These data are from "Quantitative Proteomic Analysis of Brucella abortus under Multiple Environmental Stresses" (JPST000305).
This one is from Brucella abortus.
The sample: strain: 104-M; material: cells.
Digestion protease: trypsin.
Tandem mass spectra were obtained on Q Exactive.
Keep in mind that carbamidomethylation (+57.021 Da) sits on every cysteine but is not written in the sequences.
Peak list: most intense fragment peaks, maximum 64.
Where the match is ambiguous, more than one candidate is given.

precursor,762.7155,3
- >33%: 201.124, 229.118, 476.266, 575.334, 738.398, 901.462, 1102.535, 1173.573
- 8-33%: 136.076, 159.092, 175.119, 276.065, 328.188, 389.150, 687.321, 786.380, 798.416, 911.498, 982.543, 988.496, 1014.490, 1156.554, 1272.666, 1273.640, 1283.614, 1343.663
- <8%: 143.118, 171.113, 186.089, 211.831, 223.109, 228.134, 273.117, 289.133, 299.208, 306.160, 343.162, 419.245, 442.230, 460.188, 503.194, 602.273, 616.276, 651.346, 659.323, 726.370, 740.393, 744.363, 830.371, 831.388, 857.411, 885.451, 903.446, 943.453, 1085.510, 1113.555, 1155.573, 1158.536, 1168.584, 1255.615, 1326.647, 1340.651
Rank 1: DIVGGICDLAVANSYYVGLMR - confident
Modified residues: only the fixed ones
Molecular formula: C100H160N26O31S2
Calculated monoisotopic mass: 2285.1184 Da
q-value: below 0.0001
Protein: Iron compound ABC transporter, periplasmic iron compound-binding protein, hypothetical (BruAb2_0530, Q578I6)
Protein's organism: Brucella abortus
Residues the ladder does not order: D1-I2, I6-D8
Ion assignments: {"imm. Y": 136.08, "internal GI-CO": 143.12, "internal GI": 171.11, "y1": 175.12, "internal AN": 186.09, "a2": 201.12, "internal GGI": 228.13, "b2": 229.12, "internal CD": 276.07, "y2-NH3": 289.13, "y2": 306.16, "b3": 328.19, "internal ICD": 389.15, "y3": 419.25, "b5": 442.23, "internal CDLA": 460.19, "y4": 476.27, "y5": 575.33, "y6": 738.40, "b8": 830.37, "y15-H2O²⁺": 857.41, "y7": 901.46, "b9": 943.45, "y8": 988.50, "b10": 1014.49, "y9-NH3": 1085.51, "y9": 1102.54, "b11": 1113.56, "y10-H2O": 1155.57, "y10-NH3": 1156.55, "y10": 1173.57, "y11-NH3": 1255.62, "y12-NH3": 1326.65}